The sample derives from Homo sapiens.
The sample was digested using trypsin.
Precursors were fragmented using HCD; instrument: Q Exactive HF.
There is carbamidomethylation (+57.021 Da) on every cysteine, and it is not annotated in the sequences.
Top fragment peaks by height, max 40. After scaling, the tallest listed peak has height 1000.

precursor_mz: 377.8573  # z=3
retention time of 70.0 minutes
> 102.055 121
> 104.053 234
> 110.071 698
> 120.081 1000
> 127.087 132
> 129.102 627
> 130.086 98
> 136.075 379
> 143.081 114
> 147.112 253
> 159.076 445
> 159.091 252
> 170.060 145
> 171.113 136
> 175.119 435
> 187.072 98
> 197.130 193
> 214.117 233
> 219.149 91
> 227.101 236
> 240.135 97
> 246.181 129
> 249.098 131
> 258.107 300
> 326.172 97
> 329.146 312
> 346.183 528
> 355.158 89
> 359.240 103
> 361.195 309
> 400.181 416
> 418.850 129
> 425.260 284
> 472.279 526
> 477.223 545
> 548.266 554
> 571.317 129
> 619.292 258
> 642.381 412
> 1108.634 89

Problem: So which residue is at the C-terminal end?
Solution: Residue: arginine (R).

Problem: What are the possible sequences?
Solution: DAAAALAAMNGR
Probability: 99%

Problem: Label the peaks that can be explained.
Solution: imm M (104.053), a2 (159.076), y1 (175.119), b2 (187.072), internal AAA (214.117), b3 (258.107), b4 (329.146), y3 (346.183), b5 (400.181), y4 (477.223), y5 (548.266), y6 (619.292)

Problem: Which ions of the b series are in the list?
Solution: b2, b3, b4 and b5.